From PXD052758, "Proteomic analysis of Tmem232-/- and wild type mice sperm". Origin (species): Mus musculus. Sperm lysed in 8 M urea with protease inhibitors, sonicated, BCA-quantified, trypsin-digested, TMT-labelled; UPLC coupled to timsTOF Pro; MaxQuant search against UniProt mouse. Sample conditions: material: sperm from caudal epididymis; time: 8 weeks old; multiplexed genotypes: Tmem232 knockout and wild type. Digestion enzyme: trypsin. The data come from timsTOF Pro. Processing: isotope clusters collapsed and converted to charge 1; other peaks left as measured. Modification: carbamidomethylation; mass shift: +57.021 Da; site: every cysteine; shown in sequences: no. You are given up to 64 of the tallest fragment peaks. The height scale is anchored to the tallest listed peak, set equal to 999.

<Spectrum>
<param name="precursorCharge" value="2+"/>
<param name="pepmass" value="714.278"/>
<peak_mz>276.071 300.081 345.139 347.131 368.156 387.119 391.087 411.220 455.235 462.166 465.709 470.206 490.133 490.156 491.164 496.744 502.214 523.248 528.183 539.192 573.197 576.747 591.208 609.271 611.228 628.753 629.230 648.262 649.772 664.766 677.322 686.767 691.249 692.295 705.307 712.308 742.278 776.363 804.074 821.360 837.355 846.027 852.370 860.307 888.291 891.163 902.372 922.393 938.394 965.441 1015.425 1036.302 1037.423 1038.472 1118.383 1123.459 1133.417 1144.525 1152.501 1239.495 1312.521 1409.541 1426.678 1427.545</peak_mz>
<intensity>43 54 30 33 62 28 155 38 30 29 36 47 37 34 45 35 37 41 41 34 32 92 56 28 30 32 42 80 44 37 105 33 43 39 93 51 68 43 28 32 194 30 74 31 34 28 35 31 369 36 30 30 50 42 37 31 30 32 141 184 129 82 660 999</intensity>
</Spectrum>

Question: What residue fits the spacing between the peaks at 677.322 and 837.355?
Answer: The gap amounts to 160.033; the matching residue is cysteine (C) with carbamidomethylation at residue mass 160.031.

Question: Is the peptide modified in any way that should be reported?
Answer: No modification to report.

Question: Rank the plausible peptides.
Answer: DCDVTCHETYK
Conf.: 0.99

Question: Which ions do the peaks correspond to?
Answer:
411.22  y3+
677.32  y5+
837.36  y6+
938.39  y7+
1152.50  y9+
576.75  y9++
1312.52  y10+
391.09  b3+
490.16  b4+
591.21  b5+
888.29  b7+
1118.38  b9+
523.25  y4-NH3+
648.26  y10-NH3++
573.20  b5-H2O+
1427.55  parent+
368.16  internal-HET
528.18  internal-TCHE

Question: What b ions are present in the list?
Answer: b3, b4, b5, b7 and b9.

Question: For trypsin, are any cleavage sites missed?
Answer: None.

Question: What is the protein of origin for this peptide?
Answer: Kunitz-type protease inhibitor 4 (Spint4, Q9D263), residues 86 to 96.

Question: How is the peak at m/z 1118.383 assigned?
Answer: m/z 1118.383 is b9+: the first 9 residues (DCDVTCHET), charge 1+.